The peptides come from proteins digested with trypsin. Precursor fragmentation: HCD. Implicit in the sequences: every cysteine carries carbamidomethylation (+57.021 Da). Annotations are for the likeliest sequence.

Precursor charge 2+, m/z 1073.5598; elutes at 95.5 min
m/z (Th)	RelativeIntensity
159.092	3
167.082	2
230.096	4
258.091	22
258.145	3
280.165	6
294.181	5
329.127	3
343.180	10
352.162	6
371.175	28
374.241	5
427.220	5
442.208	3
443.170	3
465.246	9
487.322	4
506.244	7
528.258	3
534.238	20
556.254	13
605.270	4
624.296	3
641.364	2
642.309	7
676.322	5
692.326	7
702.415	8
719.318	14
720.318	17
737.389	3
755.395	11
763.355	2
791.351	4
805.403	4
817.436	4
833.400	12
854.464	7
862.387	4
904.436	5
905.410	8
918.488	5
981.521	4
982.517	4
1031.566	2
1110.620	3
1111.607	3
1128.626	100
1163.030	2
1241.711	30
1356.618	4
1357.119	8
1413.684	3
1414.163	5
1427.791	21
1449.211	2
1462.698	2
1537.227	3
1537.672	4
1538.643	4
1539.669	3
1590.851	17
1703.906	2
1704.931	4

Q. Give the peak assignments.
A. 159.092 = imm W | 230.096 = int(PC-CO) | 258.091 = int(PC) | 258.145 = y2-NH3 | 329.127 = int(APC) | 371.175 = int(PCI) | 374.241 = y3 | 427.220 = int(PLTD) | 442.208 = int(APCI) | 443.170 = b4 | 487.322 = y4 | 528.258 = a5 | 534.238 = int(PCIY) | 556.254 = b5 | 642.309 = int(PLTDSQ) | 702.415 = y6 | 719.318 = b6 | 720.318 = int(PCIYW) | 817.436 = y7 | 833.400 = int(PCIYWL) | 918.488 = y8 | 1031.566 = y9 | 1110.620 = y10-H2O | 1111.607 = y10-NH3 | 1128.626 = y10 | 1241.711 = y11 | 1427.791 = y12 | 1590.851 = y13

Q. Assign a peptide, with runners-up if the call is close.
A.
1) [Carbamyl]-AAPCIYWLPLTDSQIVQK (0.99)